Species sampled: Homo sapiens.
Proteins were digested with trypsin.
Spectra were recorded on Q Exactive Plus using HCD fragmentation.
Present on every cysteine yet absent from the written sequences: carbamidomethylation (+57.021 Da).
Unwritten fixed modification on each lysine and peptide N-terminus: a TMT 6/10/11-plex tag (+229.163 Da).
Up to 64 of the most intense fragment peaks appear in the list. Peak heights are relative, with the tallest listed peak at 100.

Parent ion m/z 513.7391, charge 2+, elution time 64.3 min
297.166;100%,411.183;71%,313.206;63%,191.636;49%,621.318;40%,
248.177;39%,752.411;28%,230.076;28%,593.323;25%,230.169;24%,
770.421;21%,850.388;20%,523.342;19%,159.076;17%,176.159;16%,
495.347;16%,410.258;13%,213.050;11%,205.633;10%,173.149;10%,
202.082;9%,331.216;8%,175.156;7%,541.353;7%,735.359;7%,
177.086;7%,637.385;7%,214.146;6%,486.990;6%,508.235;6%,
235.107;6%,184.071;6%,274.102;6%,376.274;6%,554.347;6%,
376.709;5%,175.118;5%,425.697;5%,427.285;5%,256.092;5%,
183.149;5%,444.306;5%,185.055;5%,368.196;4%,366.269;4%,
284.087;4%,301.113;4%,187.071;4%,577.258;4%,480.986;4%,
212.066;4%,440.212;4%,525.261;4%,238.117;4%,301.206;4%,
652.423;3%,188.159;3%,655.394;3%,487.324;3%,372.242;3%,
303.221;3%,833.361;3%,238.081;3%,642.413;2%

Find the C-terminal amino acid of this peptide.
That is serine (S).

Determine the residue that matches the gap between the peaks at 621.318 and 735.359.
The two peaks differ by 114.041; this matches asparagine (N), residue mass 114.043.

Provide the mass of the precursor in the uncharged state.
The expression (m/z − 1.00728) × 2 evaluates to 1025.464 Da.

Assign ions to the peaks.
159.076 -> y2-18, 177.086 -> y2, 230.169 -> whole tag, 274.102 -> y3-18, 301.113 -> int NDA, 410.258 -> b2-98, 411.183 -> b1, 440.212 -> int PIND, 508.235 -> b2, 523.342 -> b3-98, 593.323 -> a3, 621.318 -> b3, 637.385 -> b4-98, 735.359 -> b4, 752.411 -> b5-98, 833.361 -> b5-17, 850.388 -> b5

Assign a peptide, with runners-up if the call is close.
T(+79.97)PINDAS
Certainty: high, 99%